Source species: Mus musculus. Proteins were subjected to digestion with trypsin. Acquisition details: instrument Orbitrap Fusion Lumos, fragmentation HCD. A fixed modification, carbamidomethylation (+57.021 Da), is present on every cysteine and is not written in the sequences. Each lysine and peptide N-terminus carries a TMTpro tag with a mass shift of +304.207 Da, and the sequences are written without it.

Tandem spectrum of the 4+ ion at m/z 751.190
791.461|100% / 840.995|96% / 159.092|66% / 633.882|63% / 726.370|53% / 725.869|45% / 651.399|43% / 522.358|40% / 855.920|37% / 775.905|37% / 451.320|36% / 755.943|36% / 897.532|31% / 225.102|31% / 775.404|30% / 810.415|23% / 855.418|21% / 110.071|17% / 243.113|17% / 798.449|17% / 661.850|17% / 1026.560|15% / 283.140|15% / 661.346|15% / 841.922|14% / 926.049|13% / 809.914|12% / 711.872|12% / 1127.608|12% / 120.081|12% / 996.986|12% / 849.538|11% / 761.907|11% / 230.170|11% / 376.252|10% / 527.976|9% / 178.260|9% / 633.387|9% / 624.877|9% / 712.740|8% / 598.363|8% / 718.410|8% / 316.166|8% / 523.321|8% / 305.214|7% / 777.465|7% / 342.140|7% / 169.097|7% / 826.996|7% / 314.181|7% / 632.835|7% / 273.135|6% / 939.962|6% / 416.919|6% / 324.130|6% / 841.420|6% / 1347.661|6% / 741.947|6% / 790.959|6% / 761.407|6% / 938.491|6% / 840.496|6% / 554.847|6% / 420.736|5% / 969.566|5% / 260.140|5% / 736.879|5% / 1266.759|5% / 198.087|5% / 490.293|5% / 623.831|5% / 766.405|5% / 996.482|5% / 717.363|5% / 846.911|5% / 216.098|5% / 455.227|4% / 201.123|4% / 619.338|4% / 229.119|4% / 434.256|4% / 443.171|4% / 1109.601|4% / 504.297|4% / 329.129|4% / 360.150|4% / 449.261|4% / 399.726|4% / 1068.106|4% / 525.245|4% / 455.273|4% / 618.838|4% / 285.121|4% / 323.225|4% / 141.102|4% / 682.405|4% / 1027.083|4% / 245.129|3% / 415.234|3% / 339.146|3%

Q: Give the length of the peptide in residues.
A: 20 residues in total.

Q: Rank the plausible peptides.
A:
- ELKESAPFAVIGSNTVVEAK: 99%

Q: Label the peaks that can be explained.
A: [(120.081, "immonium F"), (305.214, "intact tag"), (316.166, "internal APF"), (360.150, "internal GSNT"), (415.234, "internal PFAV"), (434.256, "b1"), (451.320, "y1"), (522.358, "y2"), (554.847, "b4^2+"), (598.363, "b5^2+"), (624.877, "b6-18^2+"), (633.387, "y3-18"), (633.882, "b6^2+"), (651.399, "y3"), (682.405, "b7^2+"), (755.943, "b8^2+"), (791.461, "b9^2+"), (840.995, "b10^2+"), (849.538, "y5"), (897.532, "b11^2+"), (926.049, "b12^2+"), (969.566, "b13^2+"), (1068.106, "b15-18^2+"), (1266.759, "b6")]

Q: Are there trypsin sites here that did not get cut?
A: 1, located after K3.

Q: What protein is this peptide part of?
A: Septin-5 (Septin5, Q9Z2Q6), residues 237 to 256 (shared; other genes: 1).